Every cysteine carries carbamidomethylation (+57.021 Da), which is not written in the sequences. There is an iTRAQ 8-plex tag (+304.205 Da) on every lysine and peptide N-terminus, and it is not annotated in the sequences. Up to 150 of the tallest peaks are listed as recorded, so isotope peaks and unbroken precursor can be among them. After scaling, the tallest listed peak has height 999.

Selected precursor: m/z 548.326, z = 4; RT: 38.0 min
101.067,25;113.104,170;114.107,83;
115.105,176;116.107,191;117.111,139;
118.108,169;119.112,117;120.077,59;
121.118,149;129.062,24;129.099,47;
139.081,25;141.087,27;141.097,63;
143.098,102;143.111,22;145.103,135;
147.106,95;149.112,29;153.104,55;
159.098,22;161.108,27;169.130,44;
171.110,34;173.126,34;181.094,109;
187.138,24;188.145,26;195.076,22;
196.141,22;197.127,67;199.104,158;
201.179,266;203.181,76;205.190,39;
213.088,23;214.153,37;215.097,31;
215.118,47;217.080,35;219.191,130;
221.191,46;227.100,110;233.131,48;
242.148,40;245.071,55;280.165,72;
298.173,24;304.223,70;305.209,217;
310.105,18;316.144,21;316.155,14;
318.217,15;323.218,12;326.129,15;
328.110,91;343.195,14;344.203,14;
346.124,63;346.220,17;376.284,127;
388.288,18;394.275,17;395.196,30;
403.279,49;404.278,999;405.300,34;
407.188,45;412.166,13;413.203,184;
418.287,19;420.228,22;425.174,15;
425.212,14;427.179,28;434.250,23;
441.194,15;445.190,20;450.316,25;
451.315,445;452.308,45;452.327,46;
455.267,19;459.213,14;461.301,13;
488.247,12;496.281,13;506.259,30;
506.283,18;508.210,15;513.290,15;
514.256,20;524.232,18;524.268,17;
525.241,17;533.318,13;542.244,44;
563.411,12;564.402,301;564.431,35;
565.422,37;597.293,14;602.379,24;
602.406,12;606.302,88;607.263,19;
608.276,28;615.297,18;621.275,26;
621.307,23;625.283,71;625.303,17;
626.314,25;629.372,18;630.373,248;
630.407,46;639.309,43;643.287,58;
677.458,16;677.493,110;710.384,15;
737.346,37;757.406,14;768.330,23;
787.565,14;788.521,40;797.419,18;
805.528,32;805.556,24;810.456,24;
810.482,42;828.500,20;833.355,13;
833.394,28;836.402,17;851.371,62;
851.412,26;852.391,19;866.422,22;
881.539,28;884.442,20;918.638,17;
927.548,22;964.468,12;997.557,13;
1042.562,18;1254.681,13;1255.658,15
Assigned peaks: y1 451.315, y2 564.402, y3 677.493, y4 805.556, y4^2 403.279, y5 918.638, b1 404.278, b3 630.373, b6 927.548, b7 1042.562, y4-17 788.521, b5-18 810.456, a1 376.284, a3 602.379, int(TIQ) 343.195, int(DET) 346.124, int(PTVD) 413.203, int(TVDE) 445.190, int(PEPTV) 524.268, int(PTVDE) 542.244, tag reporter 113.104, tag reporter 114.107, tag reporter 115.105, tag reporter 116.107, tag reporter 117.111, tag reporter 118.108, tag reporter 119.112, tag reporter 121.118
Sequence: VPEPTVDETIQILK
Chance of being right: 0.99
Not ruled out: none in contention
Elemental formula: C85[13C]14H168N22[15N]2O30
Calculated monoisotopic mass: 2189.2769 Da
Cleavages seen: 9 of 13
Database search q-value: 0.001
Organism: Arachis hypogaea
Precursor neutral mass: 2189.275 Da
Stretches of unproven order: P2-E3, P4-V6, E8-T9

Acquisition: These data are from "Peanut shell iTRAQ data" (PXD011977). The specimen is from Arachis hypogaea. Recorded for this sample: run type: fraction series; material: shell; extract: high-pH reversed-phase peptide fraction; itraq channels: mixed treatment conditions. The protease used was trypsin. MS used: TripleTOF 5600.